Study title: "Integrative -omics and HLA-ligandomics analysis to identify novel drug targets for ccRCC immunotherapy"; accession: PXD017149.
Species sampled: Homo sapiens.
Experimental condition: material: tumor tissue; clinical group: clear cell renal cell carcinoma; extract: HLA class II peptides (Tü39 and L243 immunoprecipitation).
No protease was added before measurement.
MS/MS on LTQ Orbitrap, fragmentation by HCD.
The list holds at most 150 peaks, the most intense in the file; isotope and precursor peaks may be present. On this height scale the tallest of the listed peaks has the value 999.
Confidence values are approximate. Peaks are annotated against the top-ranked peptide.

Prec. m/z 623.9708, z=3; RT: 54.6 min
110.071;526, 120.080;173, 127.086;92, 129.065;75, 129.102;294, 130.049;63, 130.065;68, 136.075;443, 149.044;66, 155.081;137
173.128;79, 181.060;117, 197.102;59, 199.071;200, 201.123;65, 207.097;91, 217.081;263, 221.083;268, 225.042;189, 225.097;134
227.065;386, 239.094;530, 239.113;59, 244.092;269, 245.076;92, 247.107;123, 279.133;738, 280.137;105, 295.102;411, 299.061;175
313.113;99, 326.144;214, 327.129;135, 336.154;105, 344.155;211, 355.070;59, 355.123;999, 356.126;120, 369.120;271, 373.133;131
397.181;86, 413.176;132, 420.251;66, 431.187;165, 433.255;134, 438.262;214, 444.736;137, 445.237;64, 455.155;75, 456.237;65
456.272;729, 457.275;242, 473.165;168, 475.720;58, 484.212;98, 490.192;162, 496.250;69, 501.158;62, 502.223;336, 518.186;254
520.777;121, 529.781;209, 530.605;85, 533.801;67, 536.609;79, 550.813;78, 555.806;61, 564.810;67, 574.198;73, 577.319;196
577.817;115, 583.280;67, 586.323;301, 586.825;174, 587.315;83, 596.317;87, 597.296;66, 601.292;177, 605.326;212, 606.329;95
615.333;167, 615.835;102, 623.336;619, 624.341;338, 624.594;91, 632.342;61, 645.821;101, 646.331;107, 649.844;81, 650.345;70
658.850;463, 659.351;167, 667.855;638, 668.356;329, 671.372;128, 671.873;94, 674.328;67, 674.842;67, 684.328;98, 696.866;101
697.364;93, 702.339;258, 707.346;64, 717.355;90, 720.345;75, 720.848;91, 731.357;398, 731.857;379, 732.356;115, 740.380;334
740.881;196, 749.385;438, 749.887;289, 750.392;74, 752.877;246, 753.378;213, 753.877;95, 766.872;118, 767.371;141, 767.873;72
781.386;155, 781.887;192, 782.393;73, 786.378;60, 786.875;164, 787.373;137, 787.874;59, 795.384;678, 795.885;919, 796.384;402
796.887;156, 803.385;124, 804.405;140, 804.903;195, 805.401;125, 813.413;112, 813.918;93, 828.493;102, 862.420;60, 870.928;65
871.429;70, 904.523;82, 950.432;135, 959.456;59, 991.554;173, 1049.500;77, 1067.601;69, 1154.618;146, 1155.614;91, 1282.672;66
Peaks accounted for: 207.097 = y2 +TS; 344.155 = y3 +H; 431.187 = y4 +S; 502.223 = y5 +A; 601.292 = y6 +V; 702.339 = y7 +T; 803.385 = y8 +T; 529.781 = y10++ +RV; 586.323 = y11++ +L; 667.855 = y12++ +Y; 749.385 = y13++ +Y; 813.413 = y14++ +Q; 870.928 = y15++ +D; 245.076 = b2 +ED; 373.133 = b3 +Q; 326.144 = y3-H2O; 413.176 = y4-H2O; 484.212 = y5-H2O; 583.280 = y6-H2O; 684.328 = y7-H2O; 520.777 = y10-H2O++; 1154.618 = y11-NH3; 577.319 = y11-H2O++; 658.850 = y12-H2O++; 740.380 = y13-H2O++; 804.405 = y14-H2O++; 804.903 = y14-NH3++; 862.420 = y15-NH3++; 227.065 = b2-H2O; 355.123 = b3-H2O; 518.186 = b4-H2O; 950.432 = b7-H2O; 475.720 = b7-H2O++; 1049.500 = b8-H2O; 217.081 = a2; 173.128 = int(VT-CO); 197.102 = int(SH-CO); 201.123 = int(VT); 225.097 = int(SH); 239.113 = int(HT); 244.092 = int(DQ); 397.181 = int(ASHT); 433.255 = int(YLR); 596.317 = int(YYLR); 110.071 = H immonium; 136.075 = Y immonium; 356.126 = b3-H2O M+1; 577.817 = y11-H2O++ M+1; 586.825 = y11++ M+1; 659.351 = y12-H2O++ M+1; 668.356 = y12++ M+1; 740.881 = y13-H2O++ M+1; 749.887 = y13++ M+1; 750.392 = y13++ M+2; 805.401 = y14-NH3++ M+1; 813.918 = y14++ M+1; 871.429 = y15++ M+1; 1155.614 = y11-NH3 M+1
Peptide matches:
  EDQYYLRVTTVASHTS (secure, 99%)
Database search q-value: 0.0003; Residues whose order the peaks leave open: R7-V8, T15-S16